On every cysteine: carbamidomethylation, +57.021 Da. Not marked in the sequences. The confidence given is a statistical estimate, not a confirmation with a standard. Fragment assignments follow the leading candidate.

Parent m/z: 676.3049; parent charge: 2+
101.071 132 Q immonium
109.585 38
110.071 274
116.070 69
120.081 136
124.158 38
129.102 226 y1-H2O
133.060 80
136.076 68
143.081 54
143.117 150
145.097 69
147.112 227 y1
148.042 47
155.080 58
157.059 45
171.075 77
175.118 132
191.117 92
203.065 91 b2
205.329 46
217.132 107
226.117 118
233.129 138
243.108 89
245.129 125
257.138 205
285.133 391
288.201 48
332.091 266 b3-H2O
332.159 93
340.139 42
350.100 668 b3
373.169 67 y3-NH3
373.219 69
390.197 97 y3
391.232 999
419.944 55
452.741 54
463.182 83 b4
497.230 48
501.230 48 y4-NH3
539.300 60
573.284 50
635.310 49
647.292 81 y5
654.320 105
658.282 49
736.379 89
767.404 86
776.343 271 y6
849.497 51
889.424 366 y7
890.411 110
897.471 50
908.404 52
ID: DSM[+15.9949]ILEEQNEK (99%)
Modifications: oxidation on M3
Chemical formula: C54H90N14O24S
Calculated mass: 1350.5973 Da
Cleavages seen: 7 of 10

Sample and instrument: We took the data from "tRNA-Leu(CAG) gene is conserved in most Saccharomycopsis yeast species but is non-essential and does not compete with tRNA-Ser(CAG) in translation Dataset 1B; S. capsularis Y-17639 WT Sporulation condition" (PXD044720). The sample was sourced from Saccharomycopsis capsularis. The sample: strain: Y-17639; genotype: wild type; material: cells; medium: YM agar; time: 24 days; condition: sporulation. Peptides were generated by digestion with trypsin. Data acquired on Q Exactive. Multiply charged fragments may be listed at their singly charged m/z, since the data were charge-deconvoluted.